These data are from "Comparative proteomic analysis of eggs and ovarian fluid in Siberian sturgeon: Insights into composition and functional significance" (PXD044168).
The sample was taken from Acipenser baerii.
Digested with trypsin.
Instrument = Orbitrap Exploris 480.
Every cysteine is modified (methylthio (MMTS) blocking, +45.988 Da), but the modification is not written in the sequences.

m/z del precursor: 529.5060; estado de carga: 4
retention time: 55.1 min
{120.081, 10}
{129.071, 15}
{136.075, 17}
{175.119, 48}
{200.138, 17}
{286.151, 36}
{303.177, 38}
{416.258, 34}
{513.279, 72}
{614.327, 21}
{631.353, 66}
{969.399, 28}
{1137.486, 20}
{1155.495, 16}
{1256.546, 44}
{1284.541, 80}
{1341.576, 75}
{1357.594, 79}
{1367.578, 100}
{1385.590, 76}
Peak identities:
y1 +R 175.119
y2 +Q 303.177
y3 +I 416.258
y5 +TN 631.353
b9 969.399
b11 +VS 1155.495
b12 +E 1284.541
b13 +T 1385.590
y2-NH3 286.151
y4-NH3 513.279
y5-NH3 614.327
b11-H2O 1137.486
b13-H2O 1367.578
a12 1256.546
a13 1357.594
Imm-Y 136.075
Peptide call: VGNIYSPAEVSETVTNIQR with a calcium ion in place of two protons (+37.947 Da) (unlocalised), probability 40%; or none of these, probability 60%
Observed mass: 2113.995 Da